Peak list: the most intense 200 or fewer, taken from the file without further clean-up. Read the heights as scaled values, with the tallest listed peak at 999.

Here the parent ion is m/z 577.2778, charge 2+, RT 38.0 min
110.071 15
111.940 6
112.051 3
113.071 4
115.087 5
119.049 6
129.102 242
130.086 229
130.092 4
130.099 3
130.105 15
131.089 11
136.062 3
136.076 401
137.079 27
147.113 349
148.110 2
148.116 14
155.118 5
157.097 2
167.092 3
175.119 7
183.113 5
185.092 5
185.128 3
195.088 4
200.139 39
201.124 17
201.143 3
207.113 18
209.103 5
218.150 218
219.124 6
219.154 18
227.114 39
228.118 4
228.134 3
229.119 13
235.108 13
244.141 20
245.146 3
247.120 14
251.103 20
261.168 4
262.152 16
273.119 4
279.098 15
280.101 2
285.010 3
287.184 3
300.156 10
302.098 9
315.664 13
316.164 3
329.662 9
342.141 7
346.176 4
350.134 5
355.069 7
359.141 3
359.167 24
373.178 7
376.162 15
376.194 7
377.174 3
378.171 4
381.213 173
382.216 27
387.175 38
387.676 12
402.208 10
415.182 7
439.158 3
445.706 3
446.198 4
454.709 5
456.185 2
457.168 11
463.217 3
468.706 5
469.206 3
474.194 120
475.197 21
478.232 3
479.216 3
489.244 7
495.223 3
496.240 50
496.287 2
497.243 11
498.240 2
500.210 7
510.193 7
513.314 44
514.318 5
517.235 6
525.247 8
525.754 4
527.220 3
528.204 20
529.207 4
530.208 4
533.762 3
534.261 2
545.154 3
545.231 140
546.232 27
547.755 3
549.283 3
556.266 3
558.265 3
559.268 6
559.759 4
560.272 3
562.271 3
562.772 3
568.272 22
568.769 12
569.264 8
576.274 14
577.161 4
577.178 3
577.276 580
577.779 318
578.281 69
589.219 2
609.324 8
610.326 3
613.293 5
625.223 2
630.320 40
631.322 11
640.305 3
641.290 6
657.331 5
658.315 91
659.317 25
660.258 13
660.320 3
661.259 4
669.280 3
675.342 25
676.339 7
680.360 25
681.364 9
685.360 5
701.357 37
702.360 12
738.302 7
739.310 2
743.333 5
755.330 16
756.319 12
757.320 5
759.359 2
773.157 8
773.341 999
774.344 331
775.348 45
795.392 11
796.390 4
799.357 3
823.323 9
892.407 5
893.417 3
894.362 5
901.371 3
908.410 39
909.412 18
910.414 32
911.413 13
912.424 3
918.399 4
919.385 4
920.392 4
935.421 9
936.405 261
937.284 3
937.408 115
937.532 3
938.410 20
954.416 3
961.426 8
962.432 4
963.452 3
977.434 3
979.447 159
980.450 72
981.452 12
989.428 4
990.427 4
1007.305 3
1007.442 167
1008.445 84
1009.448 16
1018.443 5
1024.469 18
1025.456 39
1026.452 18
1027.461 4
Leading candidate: SRDDAIDYAK [0.99]
Theoretical neutral mass: 1152.5411 Da
Precursor error: -0.1 ppm
Matched intensity: 90%
Bond coverage: 9 of 9
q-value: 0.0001
Protein: Argininosuccinate synthase (argG, A0A857DFM7)
Organism: Dehalobacter restrictus
Peak annotations:
129.102 → y1-H2O
130.086 → y1-NH3
136.076 → imm. Y
137.079 → imm. Y M+1
147.113 → y1
148.116 → y1 M+1
185.128 → int. AI
200.139 → y2-H2O
201.124 → y2-NH3
201.143 → y2-H2O M+1
207.113 → int. YA-CO
218.150 → y2
219.154 → y2 M+1
227.114 → b2-NH3
228.118 → b2-NH3 M+1
229.119 → int. ID
235.108 → int. YA
244.141 → b2
245.146 → b2 M+1
251.103 → int. DY-CO
273.119 → b5^2
279.098 → int. DY
280.101 → int. DY M+1
300.156 → int. DAI
302.098 → int. DDA
329.662 → b6^2
342.141 → b3-NH3
350.134 → int. DYA
359.167 → b3
378.171 → b7-H2O^2
381.213 → y3
382.216 → y3 M+1
387.175 → b7^2
387.676 → b7^2 M+1
415.182 → int. DDAI
446.198 → a4
456.185 → b4-H2O
457.168 → b4-NH3
463.217 → int. AIDY
468.706 → b8^2
469.206 → b8^2 M+1
474.194 → b4
475.197 → b4 M+1
478.232 → y4-H2O
479.216 → y4-NH3
495.223 → b9-H2O^2
496.240 → y4
497.243 → y4 M+1
517.235 → a5
525.247 → y9-NH3^2
527.220 → b5-H2O
528.204 → b5-NH3
529.207 → b5-NH3 M+1
533.762 → y9^2
534.261 → y9^2 M+1
545.231 → b5
546.232 → b5 M+1
568.272 → p-H2O^2
568.769 → p-H2O^2 M+1
577.276 → p^2
577.779 → p^2 M+1
578.281 → p^2 M+2
609.324 → y5
610.326 → y5 M+1
630.320 → a6
631.322 → a6 M+1
640.305 → b6-H2O
641.290 → b6-NH3
658.315 → b6
659.317 → b6 M+1
660.320 → b6 M+2
680.360 → y6
681.364 → y6 M+1
755.330 → b7-H2O
756.319 → b7-NH3
757.320 → b7-NH3 M+1
773.341 → b7
774.344 → b7 M+1
775.348 → b7 M+2
795.392 → y7
796.390 → y7 M+1
892.407 → y8-H2O
893.417 → y8-H2O M+1
908.410 → a8
909.412 → a8 M+1
910.414 → y8
911.413 → y8 M+1
912.424 → y8 M+2
918.399 → b8-H2O
919.385 → b8-NH3
920.392 → b8-NH3 M+1
936.405 → b8
937.408 → b8 M+1
938.410 → b8 M+2
979.447 → a9
980.450 → a9 M+1
981.452 → a9 M+2
989.428 → b9-H2O
990.427 → b9-H2O M+1
1007.442 → b9
1008.445 → b9 M+1
1009.448 → b9 M+2

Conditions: Material from Dehalobacter restrictus was analysed. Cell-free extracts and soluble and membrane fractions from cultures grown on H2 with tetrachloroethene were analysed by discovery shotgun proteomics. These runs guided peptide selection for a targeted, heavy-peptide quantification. Protein digestion was performed with trypsin. Run on Orbitrap Exploris 480, fragmented with HCD.